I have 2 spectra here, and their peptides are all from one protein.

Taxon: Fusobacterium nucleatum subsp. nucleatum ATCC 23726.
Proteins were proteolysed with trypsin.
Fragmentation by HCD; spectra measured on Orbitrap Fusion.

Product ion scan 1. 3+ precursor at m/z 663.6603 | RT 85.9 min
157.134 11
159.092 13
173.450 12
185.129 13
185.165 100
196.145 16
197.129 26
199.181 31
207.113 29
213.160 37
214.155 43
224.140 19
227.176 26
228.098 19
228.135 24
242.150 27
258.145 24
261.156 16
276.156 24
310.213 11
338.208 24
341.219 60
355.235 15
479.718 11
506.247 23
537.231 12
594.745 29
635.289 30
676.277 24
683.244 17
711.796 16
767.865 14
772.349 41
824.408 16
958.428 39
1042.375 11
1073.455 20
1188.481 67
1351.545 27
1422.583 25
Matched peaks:
y2+ +EK	276.156
y4+ +TE	506.247
y5+ +E	635.289
y6+ +H	772.349
y7+ +W	958.428
y7++	479.718
y8+ +D	1073.455
y8++	537.231
y9+ +N(deam)	1188.481
y9++	594.745
y10+ +Y	1351.545
y10++	676.277
y11+ +A	1422.583
y11++	711.796
b2+ +LV	213.160
b3+ +Q	341.219
y2-H2O+	258.145
a2+	185.165
internal IA-CO	157.134
internal IA	185.129
internal LI-CO	199.181
internal QL-CO	214.155
internal LI	227.176
internal VQ	228.135
internal QL	242.150
internal QLI	355.235
Imm-W	159.092
Assignment: LVQLIAYN(deam)DWHETEEK, almost certain

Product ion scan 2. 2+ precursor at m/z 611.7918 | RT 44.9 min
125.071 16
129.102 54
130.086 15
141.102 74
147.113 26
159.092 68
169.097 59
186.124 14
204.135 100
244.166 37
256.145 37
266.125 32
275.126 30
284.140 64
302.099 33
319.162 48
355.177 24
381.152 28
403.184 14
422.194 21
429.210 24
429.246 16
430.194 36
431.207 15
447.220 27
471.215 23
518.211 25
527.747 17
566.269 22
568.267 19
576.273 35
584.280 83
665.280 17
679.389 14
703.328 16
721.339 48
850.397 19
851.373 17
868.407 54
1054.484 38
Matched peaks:
y1+ +K	147.113
y2+ +G	204.135
y3+ +N(deam)	319.162
y4+ +Q	447.220
y5+ +H	584.280
y6+ +H	721.339
y7+ +F	868.407
y8+ +W	1054.484
y8++	527.747
y9++ +P	576.273
b2+ +AP	169.097
b3+ +W	355.177
y1-H2O+	129.102
y1-NH3+	130.086
y2-H2O+	186.124
y4-H2O+	429.210
y4-NH3+	430.194
y7-NH3+	851.373
a2+	141.102
internal PW-CO	256.145
internal HQ	266.125
internal HH	275.126
internal PW	284.140
internal HQN(deam)	381.152
internal HHQ	403.184
internal FHH	422.194
internal PWF	431.207
internal WFH	471.215
internal HHQN(deam)	518.211
internal PWFH	568.267
Imm-W	159.092
Assignment: APWFHHQN(deam)GK, almost certain

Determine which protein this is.
glycerophosphodiester phosphodiesterase (glpQ, D5REY0).

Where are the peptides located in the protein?
APWFHHQNGK (168-177), LVQLIAYNDWHETEEK (226-241).

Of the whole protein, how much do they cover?
26 of its 357 residues (7%).